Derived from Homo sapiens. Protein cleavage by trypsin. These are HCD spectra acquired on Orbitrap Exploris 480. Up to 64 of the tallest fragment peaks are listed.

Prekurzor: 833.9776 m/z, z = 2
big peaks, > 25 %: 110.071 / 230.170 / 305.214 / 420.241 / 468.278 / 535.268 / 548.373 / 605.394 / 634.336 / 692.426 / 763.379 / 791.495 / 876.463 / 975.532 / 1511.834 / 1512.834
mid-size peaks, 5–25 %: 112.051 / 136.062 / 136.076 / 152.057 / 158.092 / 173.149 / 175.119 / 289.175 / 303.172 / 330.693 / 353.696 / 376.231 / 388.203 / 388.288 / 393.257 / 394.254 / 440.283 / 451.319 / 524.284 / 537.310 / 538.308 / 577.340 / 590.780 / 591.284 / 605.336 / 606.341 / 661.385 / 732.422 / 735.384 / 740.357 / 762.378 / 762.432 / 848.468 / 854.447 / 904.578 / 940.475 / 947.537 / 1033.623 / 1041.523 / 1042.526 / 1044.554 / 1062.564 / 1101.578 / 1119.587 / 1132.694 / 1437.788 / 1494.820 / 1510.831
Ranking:
1) (tmtpro)-DDVELVSGPK(tmtpro): 99%
Modified residues: a TMTpro tag on the N-terminus and a TMTpro tag on K10
Formula: C61[13C]14H125N13[15N]4O24
Theoretical neutral mass: 1665.9434 Da
Precursor mass error: -1.7 ppm
Explained intensity: 61%
Bond coverage: 9 of 9
Source protein: Titin (TTN, Q8WZ42)
Residues: 6293-6302
Organism: Homo sapiens
Identified fragments:
305.21  whole tag
420.24  b1
451.32  y1
535.27  b2
548.37  y2
605.39  y3
606.34  a3
634.34  b3
692.43  y4
735.38  a4
763.38  b4
791.50  y5
848.47  a5
876.46  b5
904.58  y6
947.54  a6
975.53  b6
1033.62  y7
1044.55  b7-H2O
1062.56  b7
1101.58  b8-H2O
1119.59  b8
1132.69  y8